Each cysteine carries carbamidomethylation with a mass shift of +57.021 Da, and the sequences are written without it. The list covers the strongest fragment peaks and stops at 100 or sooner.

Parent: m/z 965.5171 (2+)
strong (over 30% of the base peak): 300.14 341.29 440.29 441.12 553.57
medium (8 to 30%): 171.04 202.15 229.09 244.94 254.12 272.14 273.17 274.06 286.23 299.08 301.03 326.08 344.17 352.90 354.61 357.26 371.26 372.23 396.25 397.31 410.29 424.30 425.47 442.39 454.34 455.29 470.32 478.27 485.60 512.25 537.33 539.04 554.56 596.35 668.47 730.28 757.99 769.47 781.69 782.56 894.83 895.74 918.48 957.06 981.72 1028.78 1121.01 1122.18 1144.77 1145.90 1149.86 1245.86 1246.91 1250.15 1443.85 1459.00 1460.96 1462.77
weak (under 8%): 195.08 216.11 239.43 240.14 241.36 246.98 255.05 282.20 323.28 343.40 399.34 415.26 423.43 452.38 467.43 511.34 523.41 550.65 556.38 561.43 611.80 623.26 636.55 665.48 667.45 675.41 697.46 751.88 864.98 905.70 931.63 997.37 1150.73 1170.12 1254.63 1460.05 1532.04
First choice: LGEVASQTYSLLDIPAPR
How sure: 0.99
Modifications: none | Chemical formula: C86H140N22O28 | Theoretical neutral mass: 1929.0207 Da | Bond coverage: 12 of 17 | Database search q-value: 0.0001 | Neutral mass: 1929.020 Da | Stretches of unproven order: L1-G2, S6-Q7, L12-D13, A16-R18
Ion assignments: y(3) (343.40), y(4) (440.29), y(5) (553.57), y(7) (781.69), y(8) (894.83), y(9) (981.72), y(10) (1144.77), y(11) (1245.86), y(13) (1460.96), y(14) (1532.04), b(2) (171.04), b(3) (300.14), b(4) (399.34), b(5) (470.32), y(2)-H2O (254.12), y(4)-NH3 (423.43), y(13)-NH3 (1443.85), b(3)-H2O (282.20), b(5)-H2O (452.38), b(7)-H2O (667.45), b(8)-NH3 (769.47), b(9)-H2O (931.63), a(4) (371.26), a(5) (442.39), y(2) or a(3) (272.14), y(6) or b(7)-NH3 (668.47), y(4) M+1 (441.12), y(5) M+1 (554.56), y(8) M+1 (895.74), y(11) M+1 (1246.91)

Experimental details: The sample was taken from Methylorubrum extorquens PA1. Experimental condition: strain: PA1; material: bacterial cells. Protease used: trypsin. Instrument: Orbitrap Fusion; fragmentation: HCD. Fragment m/z values are accurate only to about 0.5.